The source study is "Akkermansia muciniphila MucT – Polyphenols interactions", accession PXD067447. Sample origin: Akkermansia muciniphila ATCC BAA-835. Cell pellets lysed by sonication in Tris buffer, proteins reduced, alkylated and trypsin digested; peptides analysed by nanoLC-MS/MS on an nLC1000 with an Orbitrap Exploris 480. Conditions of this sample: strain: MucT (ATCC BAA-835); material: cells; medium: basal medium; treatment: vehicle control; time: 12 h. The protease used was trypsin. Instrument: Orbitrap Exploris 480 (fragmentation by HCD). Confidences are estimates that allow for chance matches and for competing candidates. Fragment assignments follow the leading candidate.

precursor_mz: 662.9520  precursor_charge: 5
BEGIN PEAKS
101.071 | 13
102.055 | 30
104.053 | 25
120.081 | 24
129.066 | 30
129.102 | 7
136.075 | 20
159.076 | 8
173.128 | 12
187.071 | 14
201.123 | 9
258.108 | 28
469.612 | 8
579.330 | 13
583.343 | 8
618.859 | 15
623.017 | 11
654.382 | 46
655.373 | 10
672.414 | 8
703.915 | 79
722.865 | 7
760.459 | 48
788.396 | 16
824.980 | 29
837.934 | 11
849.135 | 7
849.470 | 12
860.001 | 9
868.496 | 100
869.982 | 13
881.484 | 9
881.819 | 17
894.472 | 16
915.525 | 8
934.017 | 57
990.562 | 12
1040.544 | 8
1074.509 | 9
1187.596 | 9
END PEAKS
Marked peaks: y_5 672.41 | y_7 915.53 | y_9^2 583.34 | y_10^2 618.86 | y_11^2 654.38 | y_12^2 703.92 | y_12^3 469.61 | y_13^2 760.46 | y_14^2 824.98 | y_15^2 868.50 | y_15^3 579.33 | y_16^2 934.02 | y_16^3 623.02 | y_17^2 990.56 | y_22^3 849.14 | y_23^3 881.48 | b_2 129.07 | b_3 258.11 | b_13^2 722.87 | y_1-H2O 129.10 | a_2 101.07 | int. GE-CO 159.08 | int. SL-CO 173.13 | int. GE 187.07 | int. SL 201.12 | imm. E 102.06 | imm. M 104.05 | imm. F 120.08 | imm. Y 136.08 | y_22^3 M+1 849.47 | y_23^3 M+1 881.82
What it could be:
#1 AGEFYTPHEVSLLMSEIVAAHLKDRQQIK [99%]
Modified residues: none
Precursor error: +1.7 ppm
Cleavages seen: 15 of 28
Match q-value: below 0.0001
Species: Akkermansia muciniphila
Measured neutral mass: 3309.724 Da
Residues the ladder does not order: A1-G2, F4-T6, H8-L12, H21-L22, K23-D24, R25-K29